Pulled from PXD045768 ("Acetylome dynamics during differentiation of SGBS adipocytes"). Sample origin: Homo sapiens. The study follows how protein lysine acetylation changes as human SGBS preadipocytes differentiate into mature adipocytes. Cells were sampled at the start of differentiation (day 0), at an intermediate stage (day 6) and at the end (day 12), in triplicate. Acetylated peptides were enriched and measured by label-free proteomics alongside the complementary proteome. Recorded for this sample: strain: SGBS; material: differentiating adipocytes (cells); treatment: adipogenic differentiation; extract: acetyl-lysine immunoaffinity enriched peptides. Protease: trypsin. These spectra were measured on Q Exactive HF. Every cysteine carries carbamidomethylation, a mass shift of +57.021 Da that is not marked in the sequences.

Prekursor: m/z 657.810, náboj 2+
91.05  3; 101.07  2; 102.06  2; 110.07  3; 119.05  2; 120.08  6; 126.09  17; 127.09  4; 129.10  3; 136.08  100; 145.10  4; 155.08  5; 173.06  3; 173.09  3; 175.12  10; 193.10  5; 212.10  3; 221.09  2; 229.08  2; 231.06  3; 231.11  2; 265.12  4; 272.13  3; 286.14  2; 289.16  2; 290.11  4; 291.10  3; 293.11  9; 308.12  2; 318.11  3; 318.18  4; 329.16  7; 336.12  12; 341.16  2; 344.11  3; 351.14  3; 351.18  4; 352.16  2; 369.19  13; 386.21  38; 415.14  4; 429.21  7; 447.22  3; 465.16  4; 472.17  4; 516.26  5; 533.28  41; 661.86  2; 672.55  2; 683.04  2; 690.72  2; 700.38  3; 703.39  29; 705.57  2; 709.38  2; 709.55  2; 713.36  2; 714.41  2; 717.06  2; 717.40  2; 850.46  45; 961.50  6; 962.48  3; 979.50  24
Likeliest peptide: DGYEFK[Acetyl]FPNR
Match probability: 99%
Lower-ranked matches: none found
Mods: acetylation on K6 | Chemical formula: C61H83N15O18 | Matched intensity: 79% | Backbone bonds with an ion: 8 of 9 | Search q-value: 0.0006 | Order taken from the database: D1-G2
Labelled peaks: 102.06 [imm. E], 120.08 [imm. F], 126.09 [imm. K(ac)-NH3], 136.08 [imm. Y], 173.06 [b2], 175.12 [y1], 193.10 [int(GY-CO)], 212.10 [int(PN)], 221.09 [int(GY)], 265.12 [int(YE-CO)], 272.13 [y2-NH3], 289.16 [y2], 293.11 [int(YE)], 308.12 [a3], 318.11 [b3-H2O], 318.18 [int(FK[Acetyl])], 336.12 [b3], 369.19 [y3-NH3], 386.21 [y3], 429.21 [int(EFK[Acetyl]-H2O)], 447.22 [int(EFK[Acetyl])], 465.16 [b4], 516.26 [y4-NH3], 533.28 [y4], 703.39 [y5], 850.46 [y6], 979.50 [y7]